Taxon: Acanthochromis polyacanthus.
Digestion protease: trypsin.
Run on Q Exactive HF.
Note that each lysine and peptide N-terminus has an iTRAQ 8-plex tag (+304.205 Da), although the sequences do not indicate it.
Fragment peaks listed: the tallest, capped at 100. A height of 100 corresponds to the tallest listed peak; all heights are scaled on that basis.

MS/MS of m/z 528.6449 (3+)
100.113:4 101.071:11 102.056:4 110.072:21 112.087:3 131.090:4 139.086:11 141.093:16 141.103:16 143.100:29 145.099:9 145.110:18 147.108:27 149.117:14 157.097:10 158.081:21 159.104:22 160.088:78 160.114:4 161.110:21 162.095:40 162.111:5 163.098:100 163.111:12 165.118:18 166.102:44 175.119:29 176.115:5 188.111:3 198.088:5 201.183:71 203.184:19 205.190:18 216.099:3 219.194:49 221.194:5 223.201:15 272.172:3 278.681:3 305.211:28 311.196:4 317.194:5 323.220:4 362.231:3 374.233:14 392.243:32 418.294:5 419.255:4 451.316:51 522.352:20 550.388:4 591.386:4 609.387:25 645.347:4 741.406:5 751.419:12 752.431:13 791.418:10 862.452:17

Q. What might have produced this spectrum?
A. SPSSQALSAK - 0.99

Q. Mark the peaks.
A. {"y1": 451.316, "y2": 522.352, "y3": 609.387, "b1": 392.243, "b5": 791.418, "b6": 862.452, "b4-18": 645.347, "imm Q": 101.071, "intact tag": 305.211}

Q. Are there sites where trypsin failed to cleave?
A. No.